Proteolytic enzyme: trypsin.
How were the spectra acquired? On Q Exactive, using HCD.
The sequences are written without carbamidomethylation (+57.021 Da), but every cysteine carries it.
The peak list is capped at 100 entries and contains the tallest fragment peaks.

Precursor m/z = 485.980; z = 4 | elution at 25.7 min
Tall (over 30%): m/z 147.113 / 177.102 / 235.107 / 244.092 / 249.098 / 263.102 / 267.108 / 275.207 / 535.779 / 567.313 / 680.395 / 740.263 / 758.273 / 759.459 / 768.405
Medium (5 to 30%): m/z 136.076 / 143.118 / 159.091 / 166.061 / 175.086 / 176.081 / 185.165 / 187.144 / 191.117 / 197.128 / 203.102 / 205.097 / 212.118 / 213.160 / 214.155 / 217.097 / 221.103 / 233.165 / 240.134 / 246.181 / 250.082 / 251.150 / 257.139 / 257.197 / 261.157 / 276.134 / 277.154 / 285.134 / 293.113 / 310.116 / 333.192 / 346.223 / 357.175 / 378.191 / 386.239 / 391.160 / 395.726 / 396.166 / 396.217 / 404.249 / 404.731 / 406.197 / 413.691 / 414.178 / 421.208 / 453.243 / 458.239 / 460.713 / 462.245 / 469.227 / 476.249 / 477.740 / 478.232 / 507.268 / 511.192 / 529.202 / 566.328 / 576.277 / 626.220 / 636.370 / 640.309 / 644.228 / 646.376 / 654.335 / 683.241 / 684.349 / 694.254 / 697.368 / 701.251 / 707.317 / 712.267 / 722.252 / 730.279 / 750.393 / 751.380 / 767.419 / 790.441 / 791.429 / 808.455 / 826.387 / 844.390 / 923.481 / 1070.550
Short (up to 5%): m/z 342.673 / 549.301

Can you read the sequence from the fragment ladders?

The uncharged mass of the precursor at m/z 485.980 (4+) is 1939.891 Da.

y series, reading in from the C-terminus, initial value water plus a proton (19.018):
y1 147.113: +128.095 = K
y2 275.207: +128.094 = K
y3 404.249: +129.042 = E
y4 567.313: +163.064 = Y
y5 680.395: +113.082 = L/I
y6 808.455: +128.060 = Q
y7 923.481: +115.026 = D
y8 1070.550: +147.069 = F
Spacing between the final y ion and MH+: 870.35 = an open gap

b ladder, read from the N-terminal end, beginning with a proton (1.007):
b2 267.108: +266.101 = perhaps E + H (order unknown)
b3 414.178: +147.070 = F
b4 529.202: +115.024 = D
b5 644.228: +115.026 = D
b6 701.251: +57.023 = G
b7 758.273: +57.022 = G

Across the two ladders, b 758.273 to the complement of y 1070.550: 113.08 = L/I

What the steps support is [266.101 Da]FDDGGLFDQLYEKK; they leave the rest open. Leu and Ile weigh the same, so both are written L.

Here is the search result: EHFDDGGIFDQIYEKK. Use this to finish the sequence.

The gap of 266.101 is EH, calculated 266.102.
Whole peptide: calculated 1939.895 Da, measured 1939.891.

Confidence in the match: 99%
Peak assignments: y1 = 147.113 | y2 = 275.207 | y3 = 404.249 | y4 = 567.313 | y5 = 680.395 | y6 = 808.455 | y6^2+ = 404.731 | y7 = 923.481 | y7^2+ = 462.245 | y8 = 1070.550 | y8^2+ = 535.779 | b2 = 267.108 | b3 = 414.178 | b4 = 529.202 | b5 = 644.228 | b6 = 701.251 | b7 = 758.273 | y2-H2O = 257.197 | y3-H2O = 386.239 | y4-H2O = 549.301 | y6-H2O = 790.441 | y6-NH3 = 791.429 | y6-H2O^2+ = 395.726 | y6-NH3^2+ = 396.217 | y7-H2O^2+ = 453.243 | b2-H2O = 249.098 | b3-H2O = 396.166 | b4-H2O = 511.192 | b5-H2O = 626.220 | b6-H2O = 683.241 | b7-H2O = 740.263 | a7 = 730.279 | int DQI = 357.175 | int FDQ = 391.160 | int IYE = 406.197 | int YEK = 421.208 | Y immonium = 136.076